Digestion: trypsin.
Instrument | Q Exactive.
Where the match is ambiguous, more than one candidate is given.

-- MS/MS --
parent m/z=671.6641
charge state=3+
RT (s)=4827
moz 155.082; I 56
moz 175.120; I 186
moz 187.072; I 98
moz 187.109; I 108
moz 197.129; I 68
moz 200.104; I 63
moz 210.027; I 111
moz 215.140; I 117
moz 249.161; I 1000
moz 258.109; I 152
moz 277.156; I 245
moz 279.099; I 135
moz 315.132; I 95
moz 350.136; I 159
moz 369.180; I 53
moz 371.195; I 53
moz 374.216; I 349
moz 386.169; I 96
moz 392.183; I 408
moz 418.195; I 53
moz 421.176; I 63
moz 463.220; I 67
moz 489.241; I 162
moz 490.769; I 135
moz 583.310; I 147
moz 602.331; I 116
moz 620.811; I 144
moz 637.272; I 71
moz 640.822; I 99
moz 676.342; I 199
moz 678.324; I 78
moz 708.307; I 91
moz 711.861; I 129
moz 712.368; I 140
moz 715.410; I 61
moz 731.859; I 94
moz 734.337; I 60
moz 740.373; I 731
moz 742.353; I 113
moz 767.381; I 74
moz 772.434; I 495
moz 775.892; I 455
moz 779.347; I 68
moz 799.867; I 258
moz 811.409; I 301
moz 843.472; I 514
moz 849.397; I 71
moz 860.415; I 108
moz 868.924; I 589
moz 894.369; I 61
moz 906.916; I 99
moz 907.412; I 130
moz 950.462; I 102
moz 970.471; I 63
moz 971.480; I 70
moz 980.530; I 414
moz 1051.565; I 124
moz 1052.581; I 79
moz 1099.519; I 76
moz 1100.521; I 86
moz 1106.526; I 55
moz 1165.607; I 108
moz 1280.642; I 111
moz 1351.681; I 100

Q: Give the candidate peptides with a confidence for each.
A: LYDAAGAADNAHAGLLDAQR
Reliability: 99%

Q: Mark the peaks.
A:
175.120	y1
187.072	internal-DA
200.104	internal-AQ
249.161	a2
258.109	internal-DAA
277.156	b2
279.099	internal-YD
315.132	internal-DAQ
350.136	internal-YDA
374.216	y3
392.183	b3
421.176	internal-YDAA
463.220	b4
489.241	y4
490.769	y9^2
583.310	y11^2
602.331	y5
640.822	y12^2
676.342	y13^2
711.861	y14^2
712.368	y14^2 iso1
715.410	y6
731.859	y15-17^2
740.373	y15^2
767.381	y16-17^2
772.434	y7
775.892	y16^2
811.409	y17^2
843.472	y8
860.415	y18-17^2
868.924	y18^2
950.462	y19^2
980.530	y9
1051.565	y10
1165.607	y11
1280.642	y12
1351.681	y13

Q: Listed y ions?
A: y1, y3, y4, y5, y6, y7, y8, y9, y10, y11, y12, y13, y14, y15, y16, y17, y18 and y19.

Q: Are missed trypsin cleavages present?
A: No, none.